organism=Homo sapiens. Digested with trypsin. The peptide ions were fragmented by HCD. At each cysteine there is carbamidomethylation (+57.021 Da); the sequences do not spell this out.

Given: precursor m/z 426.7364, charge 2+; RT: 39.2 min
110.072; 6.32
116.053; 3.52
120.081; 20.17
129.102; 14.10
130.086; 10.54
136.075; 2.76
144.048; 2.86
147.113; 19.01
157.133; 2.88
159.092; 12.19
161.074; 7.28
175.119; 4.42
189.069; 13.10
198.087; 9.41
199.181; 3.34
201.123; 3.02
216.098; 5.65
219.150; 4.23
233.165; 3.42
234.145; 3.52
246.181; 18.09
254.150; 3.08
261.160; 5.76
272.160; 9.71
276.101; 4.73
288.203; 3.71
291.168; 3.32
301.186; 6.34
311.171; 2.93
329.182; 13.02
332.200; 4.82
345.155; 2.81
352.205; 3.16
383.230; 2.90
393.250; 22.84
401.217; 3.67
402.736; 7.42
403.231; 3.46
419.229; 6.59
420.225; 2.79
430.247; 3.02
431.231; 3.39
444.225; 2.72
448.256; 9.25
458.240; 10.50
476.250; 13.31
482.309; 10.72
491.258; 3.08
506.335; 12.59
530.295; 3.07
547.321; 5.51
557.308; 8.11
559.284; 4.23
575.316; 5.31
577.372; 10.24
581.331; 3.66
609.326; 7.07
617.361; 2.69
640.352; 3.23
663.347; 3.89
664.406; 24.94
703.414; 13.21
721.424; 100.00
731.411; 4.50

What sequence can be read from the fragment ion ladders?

Precursor m/z 426.7364, charge 2+, neutral mass 851.458 Da.

The y series goes from the C-terminus, and its starting value is water plus a proton (19.018):
y1 147.113: +128.095 = K
y2 246.181: +99.068 = V
y3 393.250: +147.069 = F
y4 506.335: +113.085 = L/I
y5 577.372: +71.037 = A
y6 664.406: +87.034 = S
y7 721.424: +57.018 = G
The gap from the last y ion to the whole peptide (MH+) is 131.04, which corresponds to M

b ions read from the N-terminal end; the starting point is a proton (1.007):
b2 189.069: +188.062 = a mass that would fit G + M, or S + T
b3 276.101: +87.032 = S

Record: peptide MGSALFVK, matched; mass 851.458 Da, calculated. The steps do not tell L from I, so the letters chosen there are not shown by the ladders.

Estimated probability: 0.99
Matched peaks: 120.081 imm. F, 129.102 y(1)-H2O, 130.086 y(1)-NH3, 147.113 y(1), 161.074 a(2), 189.069 b(2), 198.087 internal GSA-H2O, 216.098 internal GSA, 233.165 internal LF-CO, 246.181 y(2), 254.150 internal SAL-H2O, 261.160 internal LF, 272.160 internal SAL, 276.101 b(3), 329.182 internal GSAL, 393.250 y(3), 419.229 internal SALF, 506.335 y(4), 577.372 y(5), 664.406 y(6), 703.414 y(7)-H2O, 721.424 y(7)